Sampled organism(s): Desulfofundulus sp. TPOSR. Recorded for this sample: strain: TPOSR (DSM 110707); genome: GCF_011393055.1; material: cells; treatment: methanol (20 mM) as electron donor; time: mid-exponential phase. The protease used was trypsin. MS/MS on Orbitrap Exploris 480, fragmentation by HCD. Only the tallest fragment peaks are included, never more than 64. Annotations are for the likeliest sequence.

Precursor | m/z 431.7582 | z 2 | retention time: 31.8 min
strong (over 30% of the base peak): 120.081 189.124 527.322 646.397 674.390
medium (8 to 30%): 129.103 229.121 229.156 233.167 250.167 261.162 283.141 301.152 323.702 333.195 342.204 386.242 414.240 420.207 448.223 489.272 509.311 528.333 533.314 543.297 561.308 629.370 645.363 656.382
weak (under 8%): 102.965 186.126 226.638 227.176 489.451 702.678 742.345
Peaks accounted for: 120.081 [immonium F], 186.126 [b2], 189.124 [y2], 229.121 [int VE], 333.195 [b3], 342.204 [int VEI], 489.272 [int FVEI], 533.314 [a5], 543.297 [b5-H2O], 561.308 [b5], 646.397 [a6], 656.382 [b6-H2O], 674.390 [b6]
ID: KGFVEIVA
Match confidence: 0.95
Next best: none
Mods: none; Chemical formula: C41H67N9O11; Monoisotopic mass: 861.4960 Da; Error: +6.8 ppm; Intensity explained: 56%; Bond coverage: 4 of 7; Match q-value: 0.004; From protein: Immunoglobulin-like domain of spore germination (SAMN02745219_01996, A0A1M6HEX4); Protein positions: 258-265; Peptide ends: one end was not made by the enzyme; Residues whose order the peaks leave open: K1-G2, V4-E5, V7-A8